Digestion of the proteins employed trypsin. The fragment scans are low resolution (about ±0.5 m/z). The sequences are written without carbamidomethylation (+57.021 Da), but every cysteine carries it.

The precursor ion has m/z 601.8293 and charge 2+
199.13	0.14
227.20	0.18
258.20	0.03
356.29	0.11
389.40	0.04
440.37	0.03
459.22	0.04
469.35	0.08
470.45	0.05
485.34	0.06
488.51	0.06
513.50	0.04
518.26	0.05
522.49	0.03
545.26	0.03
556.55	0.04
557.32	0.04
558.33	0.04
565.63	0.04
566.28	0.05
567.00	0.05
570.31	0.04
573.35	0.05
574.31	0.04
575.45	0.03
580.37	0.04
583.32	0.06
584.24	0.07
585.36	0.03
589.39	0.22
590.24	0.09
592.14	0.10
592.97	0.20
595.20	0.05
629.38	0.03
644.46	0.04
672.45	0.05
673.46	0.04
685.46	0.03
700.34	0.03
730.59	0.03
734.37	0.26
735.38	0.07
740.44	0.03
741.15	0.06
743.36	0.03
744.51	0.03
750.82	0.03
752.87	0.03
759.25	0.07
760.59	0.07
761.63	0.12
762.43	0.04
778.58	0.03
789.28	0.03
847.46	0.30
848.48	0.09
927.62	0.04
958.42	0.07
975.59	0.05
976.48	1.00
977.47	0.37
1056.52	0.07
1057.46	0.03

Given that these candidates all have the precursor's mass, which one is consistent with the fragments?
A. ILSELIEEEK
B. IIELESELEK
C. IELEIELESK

B, that is, IIELESELEK. The counts of b and y ions that match are 8 for A, 13 for B and 5 for C.

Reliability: almost certain
Assigned peaks: y3 (389.40), y4 (518.26), y6 (734.37), y7 (847.46), y8 (976.48), y9++ (545.26), b2 (227.20), b3 (356.29), b4 (469.35), b6 (685.46), b8 (927.62), b9 (1056.52), y2-H2O (258.20), y8-H2O (958.42), b5-H2O (580.37), a2 (199.13), prec-H2O++ (592.97), y6 iso1 (735.38), y7 iso1 (848.48), y8 iso1 (977.47), b9 iso1 (1057.46)